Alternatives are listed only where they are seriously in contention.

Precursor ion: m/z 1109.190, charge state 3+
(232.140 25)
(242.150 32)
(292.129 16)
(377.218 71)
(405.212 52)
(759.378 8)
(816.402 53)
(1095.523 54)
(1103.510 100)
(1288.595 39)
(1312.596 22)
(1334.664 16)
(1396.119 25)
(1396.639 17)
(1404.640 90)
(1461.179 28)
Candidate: LGAYIGEGTTIMHEGFVNFNAGTEGPGMIEGR (confidence 0.90)
PTMs: none
Explained intensity: 83%
Protein match: 2,3,4,5-tetrahydropyridine-2,6-dicarboxylate N-succinyltransferase (dapD, Q88MP1)
Protein positions: 192-223
Precursor neutral mass: 3324.548 Da
Order taken from the database: L1-A3, G6-F19, N20-A21, G22-E24, P26-E30, G31-R32
Fragment annotation:
y2 232.14
b3 242.15
int GAY 292.13
a4 377.22
b4 405.21
y7 759.38
y8 816.40
y11 1103.51
y13 1288.60
y27-17(2+) 1396.12
y27(2+) 1404.64
y28(2+) 1461.18

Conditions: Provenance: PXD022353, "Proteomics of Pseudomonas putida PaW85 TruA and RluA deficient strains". Species sampled: Pseudomonas putida KT2440. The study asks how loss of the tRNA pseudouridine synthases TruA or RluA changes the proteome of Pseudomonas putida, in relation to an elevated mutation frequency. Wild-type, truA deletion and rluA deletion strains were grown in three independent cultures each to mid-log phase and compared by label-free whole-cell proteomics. Conditions of this sample: strain: PaW85 (KT2440 isogenic); material: whole cells; genotype: wild type; medium: M9 glucose + casamino acids; time: mid-log phase. Cleaved with trypsin. Which instrument? LTQ Orbitrap XL.